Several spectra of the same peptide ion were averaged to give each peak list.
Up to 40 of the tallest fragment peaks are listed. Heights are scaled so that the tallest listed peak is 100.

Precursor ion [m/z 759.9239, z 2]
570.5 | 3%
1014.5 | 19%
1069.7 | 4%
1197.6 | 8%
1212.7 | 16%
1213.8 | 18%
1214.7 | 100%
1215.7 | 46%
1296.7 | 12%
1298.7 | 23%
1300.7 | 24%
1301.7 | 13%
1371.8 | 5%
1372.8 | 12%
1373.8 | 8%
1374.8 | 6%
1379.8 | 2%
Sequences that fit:
- (+304.21)-ISTSTNC(+57.02)K(+304.21) [60%]
Marked peaks:
570.5 | 3% = unassigned
1014.5 | 19% = y6
1069.7 | 4% = unassigned
1197.6 | 8% = unassigned
1212.7 | 16% = unassigned
1213.8 | 18% = unassigned
1214.7 | 100% = unassigned
1215.7 | 46% = unassigned
1296.7 | 12% = unassigned
1298.7 | 23% = unassigned
1300.7 | 24% = unassigned
1301.7 | 13% = unassigned
1371.8 | 5% = unassigned
1372.8 | 12% = unassigned
1373.8 | 8% = unassigned
1374.8 | 6% = unassigned
1379.8 | 2% = unassigned

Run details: The analysed material came from Arabidopsis thaliana. Fragmentation used: CID. Fragment tolerance: 0.5 m/z.